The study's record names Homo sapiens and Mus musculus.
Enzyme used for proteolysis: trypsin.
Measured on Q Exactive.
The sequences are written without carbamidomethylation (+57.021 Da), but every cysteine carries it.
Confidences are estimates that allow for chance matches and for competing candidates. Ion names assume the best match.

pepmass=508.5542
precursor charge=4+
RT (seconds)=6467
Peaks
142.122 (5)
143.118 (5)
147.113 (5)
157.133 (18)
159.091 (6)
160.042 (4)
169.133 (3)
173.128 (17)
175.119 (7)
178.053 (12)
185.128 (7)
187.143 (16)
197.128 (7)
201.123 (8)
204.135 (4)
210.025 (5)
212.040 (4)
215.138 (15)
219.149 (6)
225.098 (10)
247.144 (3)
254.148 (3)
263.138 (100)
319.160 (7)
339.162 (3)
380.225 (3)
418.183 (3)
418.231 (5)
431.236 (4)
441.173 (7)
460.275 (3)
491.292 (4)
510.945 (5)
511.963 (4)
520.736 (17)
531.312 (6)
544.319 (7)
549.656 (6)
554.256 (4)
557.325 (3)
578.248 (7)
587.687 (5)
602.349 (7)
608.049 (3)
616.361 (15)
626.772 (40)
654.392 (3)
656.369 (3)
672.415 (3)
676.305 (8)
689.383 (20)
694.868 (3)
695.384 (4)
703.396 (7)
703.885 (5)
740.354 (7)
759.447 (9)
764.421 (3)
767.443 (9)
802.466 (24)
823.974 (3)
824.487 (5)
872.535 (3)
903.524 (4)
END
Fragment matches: 157.133 a2 | 175.119 y1 | 185.128 b2 | 254.148 b3-H2O | 380.225 y6++ | 431.236 y3 | 511.963 y12+++ | 544.319 y4 | 549.656 y13+++ | 616.361 y15+++ | 672.415 y5 | 703.396 y11++ | 759.447 y6 | 767.443 y12++ | 823.974 y13++ | 872.535 y7
Candidate: ALSLLKKEFELSKLQQR, probability 0.99
Formula: C92H159N25O26
Calculated monoisotopic mass: 2030.1888 Da
Mass error: -0.5 ppm
Matched intensity: 19%
Neutral mass: 2030.188 Da
Residues the ladder does not order: A1-L2, S3-L4, K7-E10